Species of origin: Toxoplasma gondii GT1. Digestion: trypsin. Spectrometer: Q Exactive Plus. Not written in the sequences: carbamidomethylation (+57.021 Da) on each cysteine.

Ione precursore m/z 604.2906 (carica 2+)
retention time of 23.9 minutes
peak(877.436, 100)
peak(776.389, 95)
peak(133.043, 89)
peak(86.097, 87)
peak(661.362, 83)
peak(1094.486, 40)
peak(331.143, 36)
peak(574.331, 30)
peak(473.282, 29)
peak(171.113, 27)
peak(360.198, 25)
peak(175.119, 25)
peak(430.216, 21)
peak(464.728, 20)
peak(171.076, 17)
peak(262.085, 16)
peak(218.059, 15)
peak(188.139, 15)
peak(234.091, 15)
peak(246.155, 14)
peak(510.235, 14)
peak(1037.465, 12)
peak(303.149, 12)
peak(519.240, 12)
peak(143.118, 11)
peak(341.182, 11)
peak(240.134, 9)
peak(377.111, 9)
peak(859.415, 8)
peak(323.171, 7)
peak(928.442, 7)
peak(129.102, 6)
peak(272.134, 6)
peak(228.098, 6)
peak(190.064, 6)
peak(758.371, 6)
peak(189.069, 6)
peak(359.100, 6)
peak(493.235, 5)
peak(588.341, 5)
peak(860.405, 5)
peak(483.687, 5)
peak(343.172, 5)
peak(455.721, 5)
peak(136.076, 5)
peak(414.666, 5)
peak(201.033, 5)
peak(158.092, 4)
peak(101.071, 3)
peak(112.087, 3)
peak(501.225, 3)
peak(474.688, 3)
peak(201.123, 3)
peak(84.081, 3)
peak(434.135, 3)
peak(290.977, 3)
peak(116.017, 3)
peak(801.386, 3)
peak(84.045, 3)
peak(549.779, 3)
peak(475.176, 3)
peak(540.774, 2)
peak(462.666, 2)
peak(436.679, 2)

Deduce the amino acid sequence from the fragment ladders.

The precursor is at m/z 604.2906, its charge is 2+, and its neutral mass is 1206.567 Da.

y ions, from the C-terminus, starting at water plus a proton (19.018):
y1 175.119: +156.101 = R
y2 246.155: +71.036 = A
y3 360.198: +114.043 = N
y4 473.282: +113.084 = L/I
y5 574.331: +101.049 = T
y6 661.362: +87.031 = S
y7 776.389: +115.027 = D
y8 877.436: +101.047 = T
y9 1037.465: +160.029 = C(+57.02)
y10 1094.486: +57.021 = G
MH+ - last y ion: 113.09 = L/I

b-ion series, N-terminus onward, starting at 1.007 (a proton):
b2 171.113: +170.106 = possibly A + V, or G + L/I (order not shown)
b3 331.143: +160.030 = C(+57.02)

The spectrum matches LGCTDSTLNAR, whose calculated mass is 1206.566 Da. These steps cannot tell L from I.

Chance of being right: 99%
Identified fragments: L/I immonium (86.097) | R-NH3 immonium (112.087) | C(cam) immonium (133.043) | a2 (143.118) | y1-NH3 (158.092) | b2 (171.113) | y1 (175.119) | internal-GC-CO (190.064) | internal-GC (218.059) | internal-CT-CO (234.091) | y2 (246.155) | internal-CT (262.085) | a3 (303.149) | b3 (331.143) | y3-NH3 (343.172) | internal-CTD-H2O (359.100) | y3 (360.198) | internal-CTD (377.111) | y8-H2O 2+ (430.216) | internal-GCTD (434.135) | y4 (473.282) | y9-H2O 2+ (510.235) | y9 2+ (519.240) | y5 (574.331) | y6 (661.362) | y7-H2O (758.371) | y7 (776.389) | y8-NH3 (860.405) | y8 (877.436) | y9 (1037.465) | y10 (1094.486)